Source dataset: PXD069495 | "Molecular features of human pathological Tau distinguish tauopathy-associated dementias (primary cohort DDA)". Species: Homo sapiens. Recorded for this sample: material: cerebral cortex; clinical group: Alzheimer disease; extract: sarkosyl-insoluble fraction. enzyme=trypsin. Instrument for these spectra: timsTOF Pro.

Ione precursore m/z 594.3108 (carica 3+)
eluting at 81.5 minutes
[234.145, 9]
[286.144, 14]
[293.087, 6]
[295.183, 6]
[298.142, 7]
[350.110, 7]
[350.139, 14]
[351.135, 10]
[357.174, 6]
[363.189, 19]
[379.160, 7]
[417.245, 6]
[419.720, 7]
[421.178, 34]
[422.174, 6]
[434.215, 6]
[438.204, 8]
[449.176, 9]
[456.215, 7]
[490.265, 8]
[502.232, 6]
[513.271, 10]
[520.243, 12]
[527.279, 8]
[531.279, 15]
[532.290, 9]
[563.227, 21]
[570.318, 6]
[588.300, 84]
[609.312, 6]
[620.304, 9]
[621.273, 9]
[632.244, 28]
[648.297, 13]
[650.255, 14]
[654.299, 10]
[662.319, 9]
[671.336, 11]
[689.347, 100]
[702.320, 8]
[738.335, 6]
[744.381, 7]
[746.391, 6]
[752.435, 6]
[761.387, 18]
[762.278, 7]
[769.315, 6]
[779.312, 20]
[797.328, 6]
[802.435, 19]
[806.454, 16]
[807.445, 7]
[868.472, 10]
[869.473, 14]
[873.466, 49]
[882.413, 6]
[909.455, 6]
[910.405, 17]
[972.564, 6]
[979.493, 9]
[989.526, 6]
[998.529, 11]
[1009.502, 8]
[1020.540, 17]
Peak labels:
- y2, 234.15
- y3, 363.19
- y5, 531.28
- y6, 588.30
- y7, 689.35
- y8, 802.44
- y9, 873.47
- y10, 1020.54
- b3, 350.14
- b4, 421.18
- b5, 520.24
- b6, 648.30
- b7, 761.39
- b9, 979.49
- y5-H2O, 513.27
- y6-NH3²⁺, 286.14
- y7-H2O, 671.34
- b5-H2O, 502.23
- a6, 620.30
- internal-PAE, 298.14
Top candidate: AYDAVQLFALTGPAESK (prob. 99%)
Formula: C81H125N19O26; Error: +3.5 ppm; Bonds covered: 12 of 16; Organism: Homo sapiens; Neutral mass: 1779.911 Da; Order not fixed by the main ion series: A1-D3, P13-A14, S16-K17